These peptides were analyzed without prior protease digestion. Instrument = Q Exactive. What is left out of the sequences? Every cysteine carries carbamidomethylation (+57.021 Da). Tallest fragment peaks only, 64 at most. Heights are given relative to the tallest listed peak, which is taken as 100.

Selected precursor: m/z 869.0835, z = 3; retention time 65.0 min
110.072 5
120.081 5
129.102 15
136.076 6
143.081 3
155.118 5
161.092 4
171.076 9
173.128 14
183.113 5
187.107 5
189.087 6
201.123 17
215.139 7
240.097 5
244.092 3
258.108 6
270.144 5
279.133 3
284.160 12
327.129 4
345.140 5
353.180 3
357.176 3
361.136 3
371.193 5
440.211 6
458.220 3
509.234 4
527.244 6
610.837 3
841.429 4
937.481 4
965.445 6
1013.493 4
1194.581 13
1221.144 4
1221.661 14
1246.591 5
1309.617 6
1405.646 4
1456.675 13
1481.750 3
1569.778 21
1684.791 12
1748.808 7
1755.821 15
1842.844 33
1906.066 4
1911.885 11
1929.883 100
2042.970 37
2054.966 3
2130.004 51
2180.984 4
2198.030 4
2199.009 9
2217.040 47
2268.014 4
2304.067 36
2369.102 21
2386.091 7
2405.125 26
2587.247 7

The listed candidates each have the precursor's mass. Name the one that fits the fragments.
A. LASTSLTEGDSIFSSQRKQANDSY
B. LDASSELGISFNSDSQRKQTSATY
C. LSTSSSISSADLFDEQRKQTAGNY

C = LSTSSSISSADLFDEQRKQTAGNY.

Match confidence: very strong
Annotated peaks:
y17 1929.883
y19 2130.004
y20 2217.040
y18 2042.970
y21 2304.067
y16 1842.844
y22 2405.125
y13 1569.778
b2 201.123
y15 1755.821
a2 173.128
y12 1456.675
y10 1194.581
y14 1684.791
b3-18 284.160
y17-18 1911.885
internal ST-18 171.076
y20-18 2199.009
y11 1309.617
y17^2 965.445
immonium Y 136.076
internal ST 189.087
internal EQ 258.108
b4-18 371.193
immonium F 120.081
b2-18 183.113
internal EQ-18 240.097
y23^2 1246.591
internal ST-28 161.092
y8 937.481
internal SSAD 361.136
b5-18 458.220